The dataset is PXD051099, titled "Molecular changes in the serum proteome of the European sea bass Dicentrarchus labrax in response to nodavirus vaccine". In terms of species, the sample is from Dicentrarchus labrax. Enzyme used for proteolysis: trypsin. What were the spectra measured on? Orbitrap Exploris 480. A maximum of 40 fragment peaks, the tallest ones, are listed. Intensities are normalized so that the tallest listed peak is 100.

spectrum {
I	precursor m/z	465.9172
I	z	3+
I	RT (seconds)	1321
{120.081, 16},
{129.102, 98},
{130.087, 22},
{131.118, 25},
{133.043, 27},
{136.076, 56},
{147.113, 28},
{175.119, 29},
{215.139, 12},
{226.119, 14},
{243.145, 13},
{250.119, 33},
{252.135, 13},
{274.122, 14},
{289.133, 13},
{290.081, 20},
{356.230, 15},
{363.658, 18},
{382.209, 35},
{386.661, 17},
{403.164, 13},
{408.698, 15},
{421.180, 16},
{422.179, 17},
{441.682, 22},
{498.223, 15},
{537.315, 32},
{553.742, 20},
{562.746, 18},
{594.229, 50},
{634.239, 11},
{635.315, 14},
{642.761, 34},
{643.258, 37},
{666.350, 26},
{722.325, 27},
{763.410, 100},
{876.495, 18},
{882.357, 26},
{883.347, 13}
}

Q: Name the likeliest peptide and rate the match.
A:
  NYNKLPEAYRK (almost certain, 99%)

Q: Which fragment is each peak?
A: {"763.410": "y6+", "129.102": "y1-H2O+", "136.076": "Imm-Y", "382.209": "y6++", "250.119": "a2+", "537.315": "y4+", "147.113": "y1+", "130.087": "y1-NH3+", "876.495": "y7+", "356.230": "int NKL"}
Looks chimeric with: LC(cam)ELC(cam)KGDC(cam)SR, charge 3, m/z 466.54; its peaks: y1+ 175.119, b2+ 274.122, b3+ 403.164, y3+ 422.179, y5+ 594.229, y6+ 722.325, y7+ 882.357